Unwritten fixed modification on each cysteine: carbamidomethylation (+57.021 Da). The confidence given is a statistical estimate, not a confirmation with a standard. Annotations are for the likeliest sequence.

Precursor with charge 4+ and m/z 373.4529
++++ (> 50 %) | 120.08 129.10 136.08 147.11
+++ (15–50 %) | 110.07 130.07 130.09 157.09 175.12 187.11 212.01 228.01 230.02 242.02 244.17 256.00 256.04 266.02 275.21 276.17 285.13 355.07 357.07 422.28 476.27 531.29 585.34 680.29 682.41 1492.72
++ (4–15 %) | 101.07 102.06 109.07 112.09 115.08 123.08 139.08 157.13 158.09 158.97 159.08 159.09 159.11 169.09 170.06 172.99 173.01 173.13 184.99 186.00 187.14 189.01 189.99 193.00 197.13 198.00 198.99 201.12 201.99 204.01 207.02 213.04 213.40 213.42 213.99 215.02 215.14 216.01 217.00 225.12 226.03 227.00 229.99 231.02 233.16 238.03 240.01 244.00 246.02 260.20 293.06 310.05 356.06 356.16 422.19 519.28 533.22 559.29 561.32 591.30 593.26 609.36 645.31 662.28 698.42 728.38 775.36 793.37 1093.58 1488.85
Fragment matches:
147.11: y1 +K
275.21: y2 +K
422.28: y3 +F
585.34: y4 +Y
698.42: y5 +L
1093.58: y9
793.37: b7
129.10: y1-H2O
130.09: y1-NH3
775.36: b7-H2O
233.16: a2
422.19: int FHH
110.07: imm. H
120.08: imm. F
136.08: imm. Y
Proposed sequence: IFHHNGSLYFKK [confident, 99%]
Calculated monoisotopic mass: 1489.7830 Da; Cleavages seen: 6 of 11; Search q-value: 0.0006; Neutral mass: 1489.782 Da

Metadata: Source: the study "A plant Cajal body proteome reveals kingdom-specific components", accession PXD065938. Taxonomy: Nicotiana benthamiana. Conditions of this sample: material: leaf; extract: streptavidin-enriched biotinylated proteins; treatment: biotin labelling; method: Q Exactive HF, top7; pooled peak list. Digested with trypsin. These are deconvoluted peaks, so an ion of higher charge, the precursor included, can appear at its 1+ m/z.